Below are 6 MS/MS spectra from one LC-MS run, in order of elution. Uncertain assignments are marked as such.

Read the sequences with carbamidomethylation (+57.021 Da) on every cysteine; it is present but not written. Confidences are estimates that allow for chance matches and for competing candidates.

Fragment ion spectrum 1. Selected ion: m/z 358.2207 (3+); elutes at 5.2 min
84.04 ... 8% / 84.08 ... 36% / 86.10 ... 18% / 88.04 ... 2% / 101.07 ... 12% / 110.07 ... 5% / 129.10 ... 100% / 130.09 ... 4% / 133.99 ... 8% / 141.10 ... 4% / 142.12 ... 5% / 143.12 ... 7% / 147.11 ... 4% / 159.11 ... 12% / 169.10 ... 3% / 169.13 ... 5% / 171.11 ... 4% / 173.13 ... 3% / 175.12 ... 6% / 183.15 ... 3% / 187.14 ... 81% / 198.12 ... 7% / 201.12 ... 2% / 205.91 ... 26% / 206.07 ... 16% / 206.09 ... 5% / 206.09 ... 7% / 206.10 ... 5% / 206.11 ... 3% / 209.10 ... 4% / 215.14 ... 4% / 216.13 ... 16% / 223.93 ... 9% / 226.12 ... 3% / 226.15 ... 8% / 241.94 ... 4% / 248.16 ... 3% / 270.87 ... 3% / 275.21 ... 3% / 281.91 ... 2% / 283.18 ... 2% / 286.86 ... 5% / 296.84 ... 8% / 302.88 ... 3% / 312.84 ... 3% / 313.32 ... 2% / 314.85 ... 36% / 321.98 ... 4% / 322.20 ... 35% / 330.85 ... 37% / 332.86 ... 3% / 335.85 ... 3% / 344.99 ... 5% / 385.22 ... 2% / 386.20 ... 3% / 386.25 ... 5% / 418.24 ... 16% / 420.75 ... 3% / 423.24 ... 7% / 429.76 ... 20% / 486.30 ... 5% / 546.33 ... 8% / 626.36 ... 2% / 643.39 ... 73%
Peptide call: TISKPKGSVR (confident, 99%)
Fragment ions:
- a2, 187.14
- y6, 643.39
- immonium K-NH3, 84.08
- y6(2+), 322.20
- y8(2+), 429.76
- immonium L/I, 86.10
- y4, 418.24
- y5, 546.33
- y1, 175.12
- y9(2+), 486.30
- y7(2+), 386.25
- b2, 215.14
- y8-H2O(2+), 420.75
- PKG internal, 283.18
- y6-NH3, 626.36

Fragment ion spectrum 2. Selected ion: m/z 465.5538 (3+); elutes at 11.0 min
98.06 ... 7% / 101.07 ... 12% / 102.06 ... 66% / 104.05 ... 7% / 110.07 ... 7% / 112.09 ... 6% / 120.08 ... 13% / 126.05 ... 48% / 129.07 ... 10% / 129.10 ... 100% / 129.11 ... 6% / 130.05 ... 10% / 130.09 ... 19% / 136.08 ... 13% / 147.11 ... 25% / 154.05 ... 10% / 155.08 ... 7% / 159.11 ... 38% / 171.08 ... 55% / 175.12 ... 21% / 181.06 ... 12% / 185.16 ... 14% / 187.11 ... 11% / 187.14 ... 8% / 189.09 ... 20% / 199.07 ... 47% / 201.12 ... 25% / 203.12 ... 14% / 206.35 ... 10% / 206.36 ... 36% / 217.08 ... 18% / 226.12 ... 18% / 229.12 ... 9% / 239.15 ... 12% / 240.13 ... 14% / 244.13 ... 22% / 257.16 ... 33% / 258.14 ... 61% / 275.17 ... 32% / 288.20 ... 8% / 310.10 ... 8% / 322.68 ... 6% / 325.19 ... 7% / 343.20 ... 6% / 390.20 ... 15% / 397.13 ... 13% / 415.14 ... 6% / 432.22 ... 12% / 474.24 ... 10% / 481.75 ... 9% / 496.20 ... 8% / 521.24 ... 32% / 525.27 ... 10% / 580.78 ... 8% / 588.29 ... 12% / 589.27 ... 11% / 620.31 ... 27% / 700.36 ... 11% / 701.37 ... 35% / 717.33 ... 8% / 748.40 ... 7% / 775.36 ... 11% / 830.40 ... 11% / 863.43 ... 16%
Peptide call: ESESVDKVMDQK (confident, 99%)
Fragment ions:
- y1-H2O, 129.10
- a1, 102.06
- y2-NH3, 258.14
- b2-H2O, 199.07
- y2-H2O, 257.16
- y2, 275.17
- y4, 521.24
- y5, 620.31
- y1, 147.11
- a2, 189.09
- y1-NH3, 130.09
- b2, 217.08
- y7, 863.43
- y3, 390.20
- immonium Q, 101.07
- y7(2+), 432.22
- DKVM internal, 474.24
- y9(2+), 525.27
- y8(2+), 481.75
- y10-H2O(2+), 580.78
- y6, 748.40
- immonium M, 104.05
- VDK internal, 343.20
- b4-H2O, 415.14

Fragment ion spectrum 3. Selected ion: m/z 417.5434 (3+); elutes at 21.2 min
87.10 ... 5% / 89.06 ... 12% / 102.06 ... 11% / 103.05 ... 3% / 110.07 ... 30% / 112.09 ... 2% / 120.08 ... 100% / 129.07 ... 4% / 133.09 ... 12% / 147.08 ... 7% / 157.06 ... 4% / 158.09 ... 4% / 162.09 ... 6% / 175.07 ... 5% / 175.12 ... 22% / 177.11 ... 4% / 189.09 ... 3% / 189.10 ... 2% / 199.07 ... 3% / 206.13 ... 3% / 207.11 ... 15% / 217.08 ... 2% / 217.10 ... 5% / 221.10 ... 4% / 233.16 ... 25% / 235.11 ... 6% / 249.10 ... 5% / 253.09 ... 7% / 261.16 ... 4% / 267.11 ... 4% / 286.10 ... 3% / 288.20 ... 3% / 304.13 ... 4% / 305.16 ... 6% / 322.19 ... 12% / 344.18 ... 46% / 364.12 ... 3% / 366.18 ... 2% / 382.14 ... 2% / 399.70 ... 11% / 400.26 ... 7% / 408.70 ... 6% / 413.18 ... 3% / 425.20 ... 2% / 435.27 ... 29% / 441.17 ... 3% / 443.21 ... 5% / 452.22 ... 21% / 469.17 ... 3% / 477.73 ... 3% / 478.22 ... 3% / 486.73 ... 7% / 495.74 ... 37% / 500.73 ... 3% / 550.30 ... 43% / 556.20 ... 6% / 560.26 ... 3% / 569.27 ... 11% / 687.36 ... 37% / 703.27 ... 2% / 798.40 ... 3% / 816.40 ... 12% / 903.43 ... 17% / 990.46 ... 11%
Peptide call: IFSSEHDIFR (confident, 99%)
Fragment ions:
- immonium F, 120.08
- y5(2+), 344.18
- y4, 550.30
- y8(2+), 495.74
- y5, 687.36
- immonium H, 110.07
- y3, 435.27
- a2, 233.16
- y1, 175.12
- y7(2+), 452.22
- y7, 903.43
- FS-CO internal, 207.11
- y6, 816.40
- y2, 322.19
- y6-H2O(2+), 399.70
- immonium E, 102.06
- y9(2+), 569.27
- y8, 990.46
- HD internal, 253.09
- SS-CO internal, 147.08
- y8-H2O(2+), 486.73
- FS internal, 235.11
- y6(2+), 408.70
- y2-NH3, 305.16
- FS-H2O internal, 217.10
- SS internal, 175.07
- y7-H2O(2+), 443.21
- EH-H2O internal, 249.10
- SS-H2O internal, 157.06
- EH internal, 267.11
- y1-NH3, 158.09
- b2, 261.16
- SEHD internal, 469.17
- y9-H2O(2+), 560.26
- EHD-H2O internal, 364.12
- SE-CO internal, 189.09
- SE-H2O internal, 199.07
- SSEH internal, 441.17
- EHD internal, 382.14
- SE internal, 217.08
- immonium R-NH3, 112.09
- HDI internal, 366.18

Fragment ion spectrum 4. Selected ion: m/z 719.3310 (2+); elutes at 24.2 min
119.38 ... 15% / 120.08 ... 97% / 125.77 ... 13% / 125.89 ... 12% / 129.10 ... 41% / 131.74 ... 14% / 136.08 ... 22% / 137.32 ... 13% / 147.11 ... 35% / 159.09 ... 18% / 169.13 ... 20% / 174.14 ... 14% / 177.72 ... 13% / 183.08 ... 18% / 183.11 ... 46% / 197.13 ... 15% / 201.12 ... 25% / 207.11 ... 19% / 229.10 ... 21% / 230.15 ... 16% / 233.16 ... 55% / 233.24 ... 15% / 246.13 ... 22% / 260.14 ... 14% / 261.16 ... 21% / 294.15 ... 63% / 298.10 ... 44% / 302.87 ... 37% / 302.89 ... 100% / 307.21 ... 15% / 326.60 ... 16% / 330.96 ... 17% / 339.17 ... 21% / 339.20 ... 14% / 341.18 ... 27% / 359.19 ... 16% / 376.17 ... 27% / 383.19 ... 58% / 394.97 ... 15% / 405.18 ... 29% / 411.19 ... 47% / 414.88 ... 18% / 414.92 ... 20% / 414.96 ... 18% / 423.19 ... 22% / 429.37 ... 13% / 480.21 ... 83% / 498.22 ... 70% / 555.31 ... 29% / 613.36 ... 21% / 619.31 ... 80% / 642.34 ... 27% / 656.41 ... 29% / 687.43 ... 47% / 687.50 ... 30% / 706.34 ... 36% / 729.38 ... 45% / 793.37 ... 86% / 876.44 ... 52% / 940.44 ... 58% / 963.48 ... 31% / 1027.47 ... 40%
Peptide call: (pyro)-QADLSFSSPVEM(ox)K (confident, 99%)
Fragment ions:
- immonium F, 120.08
- y7, 793.37
- b5-H2O, 480.21
- y5, 619.31
- b5, 498.22
- y2, 294.15
- y8, 940.44
- a4, 383.19
- y8-CH4SO, 876.44
- b4, 411.19
- y7-CH4SO, 729.38
- b3, 298.10
- y1-H2O, 129.10
- y9, 1027.47
- y6, 706.34
- y1, 147.11
- y9-CH4SO, 963.48
- y3-H2O, 405.18
- y5-CH4SO, 555.31
- y6-CH4SO, 642.34
- y3, 423.19
- b2, 183.08
- y2-CH4SO, 230.15
- y3-CH4SO, 359.19

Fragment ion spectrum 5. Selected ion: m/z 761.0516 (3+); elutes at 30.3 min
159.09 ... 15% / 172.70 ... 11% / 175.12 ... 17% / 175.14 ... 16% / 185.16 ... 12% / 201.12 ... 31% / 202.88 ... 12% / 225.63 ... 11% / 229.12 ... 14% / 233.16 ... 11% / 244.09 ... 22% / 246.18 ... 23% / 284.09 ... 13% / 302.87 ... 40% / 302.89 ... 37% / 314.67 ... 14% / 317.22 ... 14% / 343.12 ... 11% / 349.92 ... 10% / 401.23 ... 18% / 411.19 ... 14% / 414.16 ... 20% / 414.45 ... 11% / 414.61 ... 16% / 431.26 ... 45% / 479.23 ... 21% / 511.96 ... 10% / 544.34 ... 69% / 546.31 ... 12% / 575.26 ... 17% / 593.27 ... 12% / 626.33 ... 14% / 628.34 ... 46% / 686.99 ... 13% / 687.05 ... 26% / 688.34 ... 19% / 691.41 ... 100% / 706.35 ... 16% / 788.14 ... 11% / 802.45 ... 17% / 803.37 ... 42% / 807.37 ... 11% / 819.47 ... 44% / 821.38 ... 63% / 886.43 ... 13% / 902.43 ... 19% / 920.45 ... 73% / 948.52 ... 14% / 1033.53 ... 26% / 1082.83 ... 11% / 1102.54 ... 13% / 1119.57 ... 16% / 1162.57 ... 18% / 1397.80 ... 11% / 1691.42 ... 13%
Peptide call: no peptide assigned

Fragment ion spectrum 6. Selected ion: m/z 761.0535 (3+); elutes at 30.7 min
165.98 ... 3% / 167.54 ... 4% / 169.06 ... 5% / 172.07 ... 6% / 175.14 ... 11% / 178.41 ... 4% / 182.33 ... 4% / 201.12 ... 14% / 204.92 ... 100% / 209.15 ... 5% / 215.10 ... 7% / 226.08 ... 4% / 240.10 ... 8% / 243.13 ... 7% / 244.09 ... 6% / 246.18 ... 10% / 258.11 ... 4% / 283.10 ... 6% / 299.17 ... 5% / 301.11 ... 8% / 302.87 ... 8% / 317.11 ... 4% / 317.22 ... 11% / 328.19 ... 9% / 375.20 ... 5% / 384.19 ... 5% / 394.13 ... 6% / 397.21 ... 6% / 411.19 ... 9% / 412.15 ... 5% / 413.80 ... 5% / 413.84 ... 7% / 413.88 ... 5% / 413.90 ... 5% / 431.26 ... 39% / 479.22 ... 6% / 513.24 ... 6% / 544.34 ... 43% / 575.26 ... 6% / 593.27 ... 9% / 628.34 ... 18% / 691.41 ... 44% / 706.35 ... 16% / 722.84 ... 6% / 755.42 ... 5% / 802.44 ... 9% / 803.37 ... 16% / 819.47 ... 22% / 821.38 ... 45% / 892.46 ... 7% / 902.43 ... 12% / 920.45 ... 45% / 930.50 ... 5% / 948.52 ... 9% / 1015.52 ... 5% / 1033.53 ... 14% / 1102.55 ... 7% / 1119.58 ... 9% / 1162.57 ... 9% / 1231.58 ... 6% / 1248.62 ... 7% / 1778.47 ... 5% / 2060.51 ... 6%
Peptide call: unidentified

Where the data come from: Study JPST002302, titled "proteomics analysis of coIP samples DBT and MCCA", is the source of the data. Derived from Mus musculus. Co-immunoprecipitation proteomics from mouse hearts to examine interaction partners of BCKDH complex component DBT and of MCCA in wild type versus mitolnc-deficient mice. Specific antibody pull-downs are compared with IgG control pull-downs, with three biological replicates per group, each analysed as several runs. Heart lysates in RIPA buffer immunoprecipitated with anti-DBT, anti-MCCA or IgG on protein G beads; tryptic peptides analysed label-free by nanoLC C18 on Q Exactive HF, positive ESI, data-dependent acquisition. Experimental condition: genotype: wild type; treatment: IgG control pull-down. Protease used: trypsin. Fragmentation mode: HCD.